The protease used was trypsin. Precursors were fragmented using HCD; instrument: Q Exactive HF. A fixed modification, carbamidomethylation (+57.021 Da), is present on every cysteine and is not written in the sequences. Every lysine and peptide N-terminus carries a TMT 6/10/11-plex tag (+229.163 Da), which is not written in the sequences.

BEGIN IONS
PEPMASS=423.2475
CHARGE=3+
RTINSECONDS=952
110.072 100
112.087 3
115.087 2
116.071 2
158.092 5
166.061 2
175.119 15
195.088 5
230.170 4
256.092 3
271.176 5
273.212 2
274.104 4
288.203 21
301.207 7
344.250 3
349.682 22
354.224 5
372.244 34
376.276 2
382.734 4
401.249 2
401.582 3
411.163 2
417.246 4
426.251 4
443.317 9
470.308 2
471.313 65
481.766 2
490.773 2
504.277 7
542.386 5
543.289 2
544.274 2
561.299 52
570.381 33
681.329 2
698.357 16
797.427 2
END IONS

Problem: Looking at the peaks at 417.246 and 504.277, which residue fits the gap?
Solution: Spacing 87.031 -> serine (S), residue mass 87.032.

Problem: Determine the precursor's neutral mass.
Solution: 1266.721 Da, the result of (m/z minus 1.00728) times 3.

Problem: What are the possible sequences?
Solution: AAVVHGSELR
ID confidence: 99%

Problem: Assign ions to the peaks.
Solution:
  110.072 imm. H
  112.087 imm. R-NH3
  158.092 y1-NH3
  175.119 y1
  195.088 int(HG)
  230.170 intact tag
  256.092 int(GSE-H2O)
  271.176 y2-NH3
  273.212 a1
  274.104 int(GSE)
  288.203 y2
  301.207 b1
  344.250 a2
  349.682 y6 2+
  354.224 b5 2+
  372.244 b2
  382.734 b6 2+
  411.163 int(HGSE)
  417.246 y3
  426.251 b7 2+
  443.317 a3
  471.313 b3
  481.766 b8-H2O 2+
  490.773 b8 2+
  504.277 y4
  542.386 a4
  543.289 y5-H2O
  544.274 y5-NH3
  561.299 y5
  570.381 b4
  681.329 y6-NH3
  698.357 y6
  797.427 y7